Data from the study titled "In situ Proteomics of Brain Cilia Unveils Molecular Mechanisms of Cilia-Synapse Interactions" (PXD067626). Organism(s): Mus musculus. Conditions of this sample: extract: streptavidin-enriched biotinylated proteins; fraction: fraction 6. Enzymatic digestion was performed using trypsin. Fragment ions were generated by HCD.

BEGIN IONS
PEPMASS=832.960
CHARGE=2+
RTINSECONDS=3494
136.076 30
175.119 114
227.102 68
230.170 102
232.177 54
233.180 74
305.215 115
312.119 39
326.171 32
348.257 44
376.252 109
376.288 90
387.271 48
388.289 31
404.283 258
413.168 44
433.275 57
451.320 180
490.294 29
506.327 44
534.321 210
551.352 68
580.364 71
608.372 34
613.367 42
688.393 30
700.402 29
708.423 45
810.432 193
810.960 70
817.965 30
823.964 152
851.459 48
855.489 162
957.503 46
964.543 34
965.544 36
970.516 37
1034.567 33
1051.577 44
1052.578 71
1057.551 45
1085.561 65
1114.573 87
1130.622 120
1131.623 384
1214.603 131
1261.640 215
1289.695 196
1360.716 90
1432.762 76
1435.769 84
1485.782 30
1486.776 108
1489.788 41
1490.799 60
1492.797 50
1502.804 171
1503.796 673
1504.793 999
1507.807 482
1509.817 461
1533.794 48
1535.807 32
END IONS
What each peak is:
- 305.215: cleaved tag
- 376.288: a1
- 404.283: b1
- 451.320: y1
- 551.352: b2
- 580.364: y2
- 608.372: b3
- 708.423: y3
- 810.432: b5
- 823.964: parent-H2O^2
- 855.489: y4
- 957.503: b6
- 970.516: y5
- 1057.551: y6
- 1085.561: b7
- 1114.573: y7
- 1214.603: b8
- 1261.640: y8
Best match: [TMTpro]-VFGSDFQEK[TMTpro]
Probability: 99%
Modifications: a TMTpro tag on the N-terminus and a TMTpro tag on K9
Elemental formula: C64[13C]14H119N13[15N]4O22
Calculated mass: 1663.9067 Da
Share of listed intensity explained: 26%
From protein: Ubiquitin-like modifier-activating enzyme 1 (Uba1, Q02053)
Location: 457-465
Organism: Mus musculus
Neutral mass: 1663.905 Da
Specificity: one end was not made by the enzyme